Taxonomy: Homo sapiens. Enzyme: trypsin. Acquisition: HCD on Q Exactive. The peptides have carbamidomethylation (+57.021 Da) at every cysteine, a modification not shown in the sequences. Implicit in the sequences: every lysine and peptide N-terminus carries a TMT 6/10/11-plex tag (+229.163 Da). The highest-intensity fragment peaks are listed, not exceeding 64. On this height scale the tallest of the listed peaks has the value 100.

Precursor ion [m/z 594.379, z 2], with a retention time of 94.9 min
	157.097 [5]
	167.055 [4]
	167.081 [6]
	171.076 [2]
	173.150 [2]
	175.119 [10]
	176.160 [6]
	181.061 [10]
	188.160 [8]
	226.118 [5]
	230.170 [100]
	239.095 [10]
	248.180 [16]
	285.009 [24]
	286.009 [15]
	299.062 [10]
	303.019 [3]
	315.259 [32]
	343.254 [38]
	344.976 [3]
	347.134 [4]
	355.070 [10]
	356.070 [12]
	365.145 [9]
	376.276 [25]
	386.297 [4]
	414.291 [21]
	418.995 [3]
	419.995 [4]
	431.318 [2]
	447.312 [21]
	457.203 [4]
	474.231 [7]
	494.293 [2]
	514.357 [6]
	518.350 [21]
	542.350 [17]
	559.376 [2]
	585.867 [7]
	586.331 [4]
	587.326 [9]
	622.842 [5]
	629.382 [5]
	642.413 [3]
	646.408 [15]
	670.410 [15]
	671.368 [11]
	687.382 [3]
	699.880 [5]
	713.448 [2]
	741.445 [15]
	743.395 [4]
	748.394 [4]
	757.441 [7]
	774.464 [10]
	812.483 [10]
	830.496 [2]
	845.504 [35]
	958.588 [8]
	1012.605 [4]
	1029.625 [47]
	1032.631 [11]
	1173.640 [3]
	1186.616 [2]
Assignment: IAQQAAK
Probability correct: 60%
Competing matches: LAQQAAK (35%)
Labelled peaks, taking the likeliest candidate:
ion	m/z
y_1	376.276
y_2	447.312
y_3	518.350
y_4	646.408
y_5	774.464
y_6	845.504
b_1	343.254
b_2	414.291
b_3	542.350
b_4	670.410
b_5	741.445
b_6	812.483
y_4-NH3	629.382
y_5-NH3	757.441
a_1	315.259
a_2	386.297
a_3	514.357
a_4	642.413
a_5	713.448
p-NH3++	585.867
cleaved tag	230.170